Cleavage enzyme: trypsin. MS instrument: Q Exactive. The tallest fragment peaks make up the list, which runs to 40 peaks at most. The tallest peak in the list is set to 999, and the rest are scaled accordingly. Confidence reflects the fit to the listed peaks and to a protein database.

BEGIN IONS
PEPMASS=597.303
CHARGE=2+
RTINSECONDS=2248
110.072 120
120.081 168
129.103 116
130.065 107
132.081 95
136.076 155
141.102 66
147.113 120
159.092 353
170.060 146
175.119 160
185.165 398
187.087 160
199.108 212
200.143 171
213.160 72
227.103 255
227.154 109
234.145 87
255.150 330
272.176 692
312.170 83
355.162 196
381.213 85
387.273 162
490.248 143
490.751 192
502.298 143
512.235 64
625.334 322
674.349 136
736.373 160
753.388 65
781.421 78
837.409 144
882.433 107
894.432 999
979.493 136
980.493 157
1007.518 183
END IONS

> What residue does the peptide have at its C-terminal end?
The residue is arginine (R).

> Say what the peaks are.
175.119  y1
387.273  y3
502.298  y4
674.349  y6
837.409  y7
894.432  y8
1007.518  y9
272.176  a2
136.076  immonium Y
159.092  immonium W

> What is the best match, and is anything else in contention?
WIGYGDDLVR
Est. probability: 0.99
Likely co-fragmented peptide: LVPEQPFSFK [z=2] - y1 147.113, b2 213.160, y3 381.213, y5 625.334, y7 882.433, y8 979.493